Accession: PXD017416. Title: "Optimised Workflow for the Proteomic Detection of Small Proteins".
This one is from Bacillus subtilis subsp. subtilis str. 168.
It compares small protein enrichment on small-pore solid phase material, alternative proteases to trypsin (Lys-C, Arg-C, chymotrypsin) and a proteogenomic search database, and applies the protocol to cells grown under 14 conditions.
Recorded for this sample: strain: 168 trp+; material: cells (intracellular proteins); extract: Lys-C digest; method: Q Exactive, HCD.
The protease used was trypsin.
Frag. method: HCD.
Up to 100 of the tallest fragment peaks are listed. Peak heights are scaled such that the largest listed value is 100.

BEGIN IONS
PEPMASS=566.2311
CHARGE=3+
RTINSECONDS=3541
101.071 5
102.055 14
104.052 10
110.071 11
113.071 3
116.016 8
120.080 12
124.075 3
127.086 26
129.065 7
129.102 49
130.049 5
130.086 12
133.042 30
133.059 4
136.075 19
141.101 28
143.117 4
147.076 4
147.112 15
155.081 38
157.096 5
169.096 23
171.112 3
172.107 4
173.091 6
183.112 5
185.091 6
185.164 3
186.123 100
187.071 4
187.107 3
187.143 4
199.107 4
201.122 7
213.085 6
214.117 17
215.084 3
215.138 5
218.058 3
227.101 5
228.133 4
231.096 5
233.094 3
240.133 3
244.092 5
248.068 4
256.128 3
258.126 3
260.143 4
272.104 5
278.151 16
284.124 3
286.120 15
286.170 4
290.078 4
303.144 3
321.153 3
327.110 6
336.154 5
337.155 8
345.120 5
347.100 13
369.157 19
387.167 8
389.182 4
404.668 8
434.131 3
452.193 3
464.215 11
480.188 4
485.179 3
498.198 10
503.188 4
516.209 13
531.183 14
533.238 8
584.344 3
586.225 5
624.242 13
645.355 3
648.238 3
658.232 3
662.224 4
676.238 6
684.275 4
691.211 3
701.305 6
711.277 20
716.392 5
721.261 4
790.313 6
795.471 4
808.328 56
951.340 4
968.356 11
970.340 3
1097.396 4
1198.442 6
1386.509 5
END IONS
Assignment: NVPGMTEC[+57.0215]PSC[+57.0215]GEMK
Probability correct: 99%
Mods: carbamidomethylation on C8 and carbamidomethylation on C11 | Calculated monoisotopic mass: 1695.6725 Da | Precursor error: -0.6 ppm | Cleavages seen: 11 of 14 | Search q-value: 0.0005 | Organism: Bacillus subtilis | Neutral mass: 1695.671 Da | Order taken from the database: N1-V2, G4-M5, G12-E13
Assigned peaks: 102.055 is immonium E | 104.052 is immonium M | 129.102 is y1-H2O | 130.086 is y1-NH3 | 133.042 is immonium C(cam) | 147.112 is y1 | 186.123 is a2 | 214.117 is b2 | 260.143 is y2-H2O | 278.151 is y2 | 286.120 is PGM internal | 327.110 is C[+57.0215]PS-H2O internal | 345.120 is C[+57.0215]PS internal | 347.100 is C[+57.0215]GE internal | 387.167 is PGMT internal | 389.182 is y3-H2O | 404.668 is y7^2+ | 434.131 is SC[+57.0215]GE internal | 464.215 is y4 | 516.209 is PGMTE internal | 531.183 is PSC[+57.0215]GE internal | 624.242 is y5 | 662.224 is PSC[+57.0215]GEM internal | 676.238 is PGMTEC[+57.0215] internal | 711.277 is y6 | 790.313 is y7-H2O | 808.328 is y7 | 951.340 is y8-NH3 | 968.356 is y8 | 1097.396 is y9 | 1198.442 is y10 | 1386.509 is y12